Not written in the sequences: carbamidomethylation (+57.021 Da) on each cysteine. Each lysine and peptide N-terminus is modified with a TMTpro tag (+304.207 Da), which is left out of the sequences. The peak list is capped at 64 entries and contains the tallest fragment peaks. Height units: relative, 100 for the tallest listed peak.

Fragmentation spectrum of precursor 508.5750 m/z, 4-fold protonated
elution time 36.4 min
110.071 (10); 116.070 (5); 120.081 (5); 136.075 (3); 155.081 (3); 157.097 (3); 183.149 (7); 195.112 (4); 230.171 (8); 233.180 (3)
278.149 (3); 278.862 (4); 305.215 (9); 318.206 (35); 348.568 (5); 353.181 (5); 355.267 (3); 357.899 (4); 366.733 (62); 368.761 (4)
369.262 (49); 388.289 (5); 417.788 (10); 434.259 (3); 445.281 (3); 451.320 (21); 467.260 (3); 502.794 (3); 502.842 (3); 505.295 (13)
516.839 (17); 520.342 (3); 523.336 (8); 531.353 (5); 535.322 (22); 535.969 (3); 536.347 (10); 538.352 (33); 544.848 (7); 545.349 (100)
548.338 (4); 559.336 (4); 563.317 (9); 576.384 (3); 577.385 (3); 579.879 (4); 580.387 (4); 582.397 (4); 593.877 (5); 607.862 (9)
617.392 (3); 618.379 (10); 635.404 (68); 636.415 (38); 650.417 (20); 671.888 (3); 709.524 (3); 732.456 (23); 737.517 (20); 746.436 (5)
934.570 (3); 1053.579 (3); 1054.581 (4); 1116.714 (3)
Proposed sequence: KPPTGPLPPSK - 99%
Modifications: only the fixed ones
Calculated monoisotopic mass: 2030.2710 Da
Precursor mass error: -0.0 ppm
Share of listed intensity explained: 69%
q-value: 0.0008
Protein: Protein PRRC2A (PRRC2A, P48634)
Position in protein: 1196-1206
Measured neutral mass: 2030.271 Da
Order not shown by the fragments: P3-T4
Ions assigned:
- 155.081: int GP
- 195.112: int PP
- 305.215: tag ion
- 318.206: y3^2
- 353.181: int PPTG
- 366.733: y4^2
- 369.262: b1^2
- 417.788: b2^2
- 451.320: y1
- 516.839: b4^2
- 520.342: y2-H2O
- 536.347: b5-H2O^2
- 538.352: y2
- 545.349: b5^2
- 563.317: int PPTGPL
- 593.877: b6^2
- 617.392: y3-H2O
- 618.379: y3-NH3
- 635.404: y3
- 650.417: b7^2
- 709.524: a1
- 732.456: y4
- 737.517: b1

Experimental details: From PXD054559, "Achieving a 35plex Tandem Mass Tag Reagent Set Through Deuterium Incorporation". The specimen is from Homo sapiens. Sample conditions: material: cells. The proteins underwent trypsin digestion. Fragmentation was carried out by HCD.